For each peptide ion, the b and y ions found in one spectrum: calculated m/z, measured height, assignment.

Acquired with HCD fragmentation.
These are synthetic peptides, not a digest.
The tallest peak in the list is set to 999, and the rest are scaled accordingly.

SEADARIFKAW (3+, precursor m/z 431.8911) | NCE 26
mass: 205.097 | h: 90 | id: y1 / mass: 217.082 | h: 200 | id: b2 / mass: 276.134 | h: 80 | id: y2 / mass: 288.119 | h: 10 | id: b3 / mass: 404.229 | h: 20 | id: y3 /
mass: 446.264 | h: 390 | id: y7^2 / mass: 503.777 | h: 120 | id: y8^2 / mass: 539.296 | h: 999 | id: y9^2 / mass: 551.298 | h: 10 | id: y4 / mass: 603.817 | h: 190 | id: y10^2 /
mass: 891.520 | h: 10 | id: y7

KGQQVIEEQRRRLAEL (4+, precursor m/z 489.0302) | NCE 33
mass: 132.102 | h: 85 | id: y1 / mass: 186.124 | h: 21 | id: b2 / mass: 314.182 | h: 32 | id: b3 / mass: 347.881 | h: 149 | id: y8^3 / mass: 390.895 | h: 74 | id: y9^3 /
mass: 433.909 | h: 11 | id: y10^3 / mass: 442.241 | h: 42 | id: b4 / mass: 471.604 | h: 21 | id: y11^3 / mass: 503.618 | h: 11 | id: b12^3 / mass: 504.627 | h: 32 | id: y12^3 /
mass: 521.317 | h: 32 | id: y8^2 / mass: 541.309 | h: 64 | id: b5 / mass: 547.313 | h: 64 | id: y13^3 / mass: 585.839 | h: 42 | id: y9^2 / mass: 589.999 | h: 64 | id: y14^3 /
mass: 608.006 | h: 11 | id: b15^3 / mass: 609.006 | h: 999 | id: y15^3 / mass: 650.360 | h: 138 | id: y10^2 / mass: 706.902 | h: 138 | id: y11^2 / mass: 756.436 | h: 85 | id: y12^2 /
mass: 820.466 | h: 74 | id: y13^2

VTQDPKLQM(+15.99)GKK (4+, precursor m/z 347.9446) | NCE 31
mass: 147.113 | h: 200 | id: y1 / mass: 201.123 | h: 90 | id: b2 / mass: 240.136 | h: 10 | id: y4^2 / mass: 275.208 | h: 30 | id: y2 / mass: 315.857 | h: 360 | id: y8^3 /
mass: 332.229 | h: 130 | id: y3 / mass: 360.707 | h: 90 | id: y6^2 / mass: 391.724 | h: 10 | id: b7^2 / mass: 424.755 | h: 240 | id: y7^2 / mass: 444.209 | h: 60 | id: b4 /
mass: 473.281 | h: 999 | id: y8^2 / mass: 479.265 | h: 110 | id: y4 / mass: 530.795 | h: 90 | id: y9^2 / mass: 594.824 | h: 20 | id: y10^2 / mass: 607.323 | h: 90 | id: y5 /
mass: 720.407 | h: 240 | id: y6 / mass: 848.502 | h: 60 | id: y7 / mass: 945.555 | h: 30 | id: y8

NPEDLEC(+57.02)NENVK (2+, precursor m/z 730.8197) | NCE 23
mass: 147.113 | h: 170 | id: y1 / mass: 212.103 | h: 200 | id: b2 / mass: 246.181 | h: 70 | id: y2 / mass: 341.146 | h: 180 | id: b3 / mass: 360.224 | h: 100 | id: y3 /
mass: 446.695 | h: 20 | id: y7^2 / mass: 456.173 | h: 230 | id: b4 / mass: 489.267 | h: 70 | id: y4 / mass: 503.237 | h: 20 | id: y8^2 / mass: 569.257 | h: 180 | id: b5 /
mass: 603.310 | h: 120 | id: y5 / mass: 625.272 | h: 90 | id: y10^2 / mass: 673.798 | h: 999 | id: y11^2 / mass: 698.299 | h: 150 | id: b6 / mass: 763.340 | h: 390 | id: y6 /
mass: 858.330 | h: 30 | id: b7 / mass: 892.383 | h: 490 | id: y7 / mass: 972.373 | h: 10 | id: b8 / mass: 1005.467 | h: 240 | id: y8 / mass: 1101.415 | h: 40 | id: b9 /
mass: 1120.494 | h: 370 | id: y9 / mass: 1215.458 | h: 30 | id: b10 / mass: 1249.536 | h: 130 | id: y10 / mass: 1314.527 | h: 60 | id: b11

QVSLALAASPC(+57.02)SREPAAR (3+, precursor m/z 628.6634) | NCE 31
mass: 175.119 | h: 80 | id: y1 / mass: 228.134 | h: 100 | id: b2 / mass: 315.166 | h: 40 | id: b3 / mass: 414.246 | h: 110 | id: y4 / mass: 522.256 | h: 70 | id: y9^2 /
mass: 565.772 | h: 110 | id: y10^2 / mass: 601.291 | h: 300 | id: y11^2 / mass: 636.809 | h: 629 | id: y12^2 / mass: 693.351 | h: 639 | id: y13^2 / mass: 728.870 | h: 569 | id: y14^2 /
mass: 785.412 | h: 160 | id: y15^2 / mass: 786.422 | h: 50 | id: y7 / mass: 819.917 | h: 30 | id: b16^2 / mass: 828.928 | h: 999 | id: y16^2 / mass: 878.462 | h: 50 | id: y17^2 /
mass: 1043.505 | h: 10 | id: y9

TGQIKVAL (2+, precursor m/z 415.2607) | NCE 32
mass: 132.102 | h: 999 | id: y1 / mass: 159.076 | h: 729 | id: b2 / mass: 203.139 | h: 420 | id: y2 / mass: 287.135 | h: 849 | id: b3 / mass: 302.207 | h: 90 | id: y3 /
mass: 314.195 | h: 30 | id: b6^2 / mass: 336.226 | h: 20 | id: y6^2 / mass: 349.713 | h: 60 | id: b7^2 / mass: 400.219 | h: 290 | id: b4 / mass: 430.302 | h: 649 | id: y4 /
mass: 528.314 | h: 90 | id: b5 / mass: 543.386 | h: 470 | id: y5 / mass: 627.382 | h: 300 | id: b6 / mass: 671.445 | h: 90 | id: y6 / mass: 698.420 | h: 200 | id: b7 /
mass: 728.466 | h: 160 | id: y7

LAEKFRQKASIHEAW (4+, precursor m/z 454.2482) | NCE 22
mass: 185.128 | h: 53 | id: b2 / mass: 205.097 | h: 237 | id: y1 / mass: 276.134 | h: 53 | id: y2 / mass: 470.605 | h: 131 | id: b12^3 / mass: 513.619 | h: 394 | id: b13^3 /
mass: 537.298 | h: 999 | id: b14^3 / mass: 543.955 | h: 210 | id: y13^3 / mass: 567.634 | h: 394 | id: y14^3